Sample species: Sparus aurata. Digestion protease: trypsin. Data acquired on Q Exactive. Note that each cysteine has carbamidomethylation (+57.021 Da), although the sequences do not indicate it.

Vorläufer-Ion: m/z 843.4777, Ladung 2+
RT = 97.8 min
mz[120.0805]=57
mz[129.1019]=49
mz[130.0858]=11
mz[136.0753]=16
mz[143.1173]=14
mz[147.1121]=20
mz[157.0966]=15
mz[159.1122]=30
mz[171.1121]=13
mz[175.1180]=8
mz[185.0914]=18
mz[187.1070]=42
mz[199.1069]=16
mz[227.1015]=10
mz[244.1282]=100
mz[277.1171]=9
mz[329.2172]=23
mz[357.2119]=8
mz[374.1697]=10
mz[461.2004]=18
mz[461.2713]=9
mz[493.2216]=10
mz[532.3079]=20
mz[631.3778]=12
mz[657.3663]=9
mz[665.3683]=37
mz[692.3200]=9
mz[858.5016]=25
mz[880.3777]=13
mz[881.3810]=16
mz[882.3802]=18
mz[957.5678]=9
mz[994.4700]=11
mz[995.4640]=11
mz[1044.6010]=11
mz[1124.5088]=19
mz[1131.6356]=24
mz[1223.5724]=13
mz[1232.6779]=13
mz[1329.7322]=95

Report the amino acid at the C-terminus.
Lysine, written K.

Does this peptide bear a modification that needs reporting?
The answer is no.

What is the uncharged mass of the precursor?
Taking the proton mass 1.00728 off the m/z and then multiplying by 2 gives 1684.941 Da.

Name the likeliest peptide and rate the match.
1. SVGLPTSSVNLVAGTGVK | confident

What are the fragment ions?
b3+ at 244.1282, y14+ at 1329.7322, y1-H2O+ at 129.1019, b2+ at 187.1070, y14++ at 665.3683, a2+ at 159.1122, y9+ at 858.5016, y12+ at 1131.6356, a4+ at 329.2172, y6+ at 532.3079, y1+ at 147.1121, internal PT at 199.1069, internal VG at 157.0966, internal GL-CO at 143.1173, internal GL at 171.1121, y13+ at 1232.6779, y7+ at 631.3778, y1-NH3+ at 130.0858, y11+ at 1044.6010, y5+ at 461.2713, y10+ at 957.5678, b4+ at 357.2119

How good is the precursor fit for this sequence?
Referenced to the computed m/z of 843.4753, the error is +2.9 ppm.

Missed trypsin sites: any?
Missed cleavages: none.

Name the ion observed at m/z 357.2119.
m/z 357.2119 corresponds to b4+, i.e. the first 4 residues (SVGL), charge 1+.